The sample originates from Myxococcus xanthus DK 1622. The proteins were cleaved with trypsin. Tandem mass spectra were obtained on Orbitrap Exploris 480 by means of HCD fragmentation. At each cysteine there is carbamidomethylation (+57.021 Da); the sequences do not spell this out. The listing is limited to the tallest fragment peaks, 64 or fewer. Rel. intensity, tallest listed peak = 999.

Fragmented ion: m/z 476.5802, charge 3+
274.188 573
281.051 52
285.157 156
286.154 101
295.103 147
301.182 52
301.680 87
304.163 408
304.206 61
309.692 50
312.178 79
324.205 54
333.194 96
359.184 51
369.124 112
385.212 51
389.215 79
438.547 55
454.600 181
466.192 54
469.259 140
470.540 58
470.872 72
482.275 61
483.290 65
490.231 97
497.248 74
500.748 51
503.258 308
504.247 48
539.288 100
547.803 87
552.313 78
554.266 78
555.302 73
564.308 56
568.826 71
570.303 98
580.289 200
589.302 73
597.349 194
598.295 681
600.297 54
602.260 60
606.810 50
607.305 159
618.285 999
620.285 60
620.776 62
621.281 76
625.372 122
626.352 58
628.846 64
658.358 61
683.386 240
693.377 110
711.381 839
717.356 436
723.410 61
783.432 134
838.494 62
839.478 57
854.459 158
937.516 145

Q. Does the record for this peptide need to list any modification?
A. The answer is no.

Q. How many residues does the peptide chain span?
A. 13 residues.

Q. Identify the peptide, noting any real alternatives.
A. RPEGGTLVDNDVR
How sure: very strong, 99%
Competing matches: none in contention

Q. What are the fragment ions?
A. {"y5": 618.29, "b7": 711.38, "b6": 598.30, "y2": 274.19, "y6": 717.36, "y4": 503.26, "a7": 683.39, "b6-H2O": 580.29, "b7-H2O": 693.38, "a6": 570.30, "y3": 389.22, "b5": 497.25, "y6²⁺": 359.18}

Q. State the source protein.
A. Acyl-CoA dehydrogenase family protein (MXAN_0797, Q1DE63), residues 240 to 252.

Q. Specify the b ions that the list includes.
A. b5, b6 and b7.

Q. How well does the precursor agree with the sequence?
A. The mass error is +1.6 ppm, as the calculated m/z is 476.5794.

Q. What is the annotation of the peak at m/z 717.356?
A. m/z 717.356 is identified as y6, representing the last 6 residues (VDNDVR), charge 1+.